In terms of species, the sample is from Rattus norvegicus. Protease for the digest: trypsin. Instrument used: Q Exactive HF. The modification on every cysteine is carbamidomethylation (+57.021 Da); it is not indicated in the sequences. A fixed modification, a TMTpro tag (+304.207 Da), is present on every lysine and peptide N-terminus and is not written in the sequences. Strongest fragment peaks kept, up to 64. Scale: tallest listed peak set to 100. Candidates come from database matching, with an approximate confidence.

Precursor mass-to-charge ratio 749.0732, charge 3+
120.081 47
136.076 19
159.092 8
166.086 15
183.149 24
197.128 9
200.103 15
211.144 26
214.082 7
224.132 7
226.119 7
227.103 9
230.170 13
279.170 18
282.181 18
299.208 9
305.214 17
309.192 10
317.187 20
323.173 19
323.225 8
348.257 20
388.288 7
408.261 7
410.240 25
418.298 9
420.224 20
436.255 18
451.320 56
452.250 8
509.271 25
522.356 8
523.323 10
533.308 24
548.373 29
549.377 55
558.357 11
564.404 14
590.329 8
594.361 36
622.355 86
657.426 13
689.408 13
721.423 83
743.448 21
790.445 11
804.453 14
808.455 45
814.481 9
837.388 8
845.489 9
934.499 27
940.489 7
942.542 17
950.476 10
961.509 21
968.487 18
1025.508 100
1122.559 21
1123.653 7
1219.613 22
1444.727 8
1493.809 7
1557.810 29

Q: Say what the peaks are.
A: 166.086 is y_1, 279.170 is y_2, 1123.653 is y_10, 452.250 is b_1, 509.271 is b_2, 622.355 is b_3, 721.423 is b_4, 808.455 is b_5, 968.487 is b_6, 1025.508 is b_7, 1122.559 is b_8, 1219.613 is b_9, 1444.727 is b_11, 1557.810 is b_12, 558.357 is b_3-64, 657.426 is b_4-64, 790.445 is b_5-18, 950.476 is b_6-18, 961.509 is b_7-64, 1493.809 is b_12-64, 594.361 is a_3, 940.489 is a_6, 183.149 is internal-LP-28, 200.103 is internal-AQ, 211.144 is internal-LP, 226.119 is internal-PQ, 282.181 is internal-PLA, 323.173 is internal-PPQ, 410.240 is internal-PLAQ, 420.224 is internal-PPPQ, 436.255 is internal-PPQL, 523.323 is internal-PLAQI, 533.308 is internal-PPPQL, 120.081 is immonium F, 305.214 is tag ion

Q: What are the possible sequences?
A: M(+15.99)GLVSCGPPPQLPLAQIF 0.99

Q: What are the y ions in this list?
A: y1, y2 and y10.

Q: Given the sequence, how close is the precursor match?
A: Calc. m/z 749.0730, error +0.3 ppm.

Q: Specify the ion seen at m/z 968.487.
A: m/z 968.487 = b_6; the first 6 residues (MGLVSC), charge 1+.